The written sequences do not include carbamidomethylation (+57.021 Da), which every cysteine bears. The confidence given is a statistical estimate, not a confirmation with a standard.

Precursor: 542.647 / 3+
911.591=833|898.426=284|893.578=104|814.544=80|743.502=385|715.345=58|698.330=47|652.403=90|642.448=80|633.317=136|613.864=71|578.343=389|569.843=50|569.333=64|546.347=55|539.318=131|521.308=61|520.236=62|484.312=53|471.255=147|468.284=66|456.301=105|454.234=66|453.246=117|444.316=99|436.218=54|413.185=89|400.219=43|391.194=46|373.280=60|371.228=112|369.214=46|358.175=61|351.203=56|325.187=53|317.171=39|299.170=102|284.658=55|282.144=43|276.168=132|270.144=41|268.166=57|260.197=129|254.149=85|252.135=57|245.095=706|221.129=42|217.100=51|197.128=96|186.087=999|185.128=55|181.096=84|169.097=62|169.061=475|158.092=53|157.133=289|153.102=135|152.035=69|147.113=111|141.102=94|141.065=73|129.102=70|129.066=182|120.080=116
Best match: GQLTAPM[+15.9949]PATVVAILK
Chance of being right: 99%
Calculated monoisotopic mass: 1624.9222 Da | Explained intensity: 75% | Bonds covered: 12 of 15 | Protein match: Biotin carboxylase (lpg1829, Q5ZUG9) | Species: Legionella pneumophila
Ions assigned: 186.087 b2; 911.591 y9; 245.095 int(PM[+15.9949]); 169.061 b2-NH3; 578.343 y11^2; 743.502 y7; 157.133 int(AI-CO); 471.255 b5; 539.318 int(PATVVA); 260.197 y2; 453.246 b5-H2O; 371.228 int(ATVV); 147.113 y1; 456.301 y9^2; 893.578 y9-H2O; 299.170 b3; 444.316 y4; 141.102 int(AP-CO); 413.185 int(APM[+15.9949]P); 814.544 y8; 642.448 y6; 613.864 y12^2; 129.102 y1-H2O; 454.234 b5-NH3; 468.284 int(PATVV); 569.333 y11-H2O^2; 169.097 int(AP); 521.308 y10-NH3^2; 373.280 y3; 715.345 b7; 252.135 int(TAP-H2O); 185.128 int(AI); 546.347 y11-CH4SO^2; 158.092 a2; 217.100 int(PM[+15.9949]-CO); 369.214 int(PATV); 400.219 b4; 282.144 b3-NH3; 270.144 int(TAP)

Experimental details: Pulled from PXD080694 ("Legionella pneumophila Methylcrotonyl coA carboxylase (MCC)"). Organisms in this study: Legionella pneumophila subsp. pneumophila and Legionella pneumophila subsp. pneumophila str. Philadelphia 1. StrepXT affinity purification, SDS-PAGE, gel band excision, digestion, LC-MS/MS on Orbitrap Exploris 240. Conditions of this sample: strain: Philadelphia 1 (ATCC 33152); extract: StrepXT affinity purification, SDS-PAGE gel band. Enzyme used for proteolysis: trypsin. Note that the instrument was Orbitrap Exploris 240.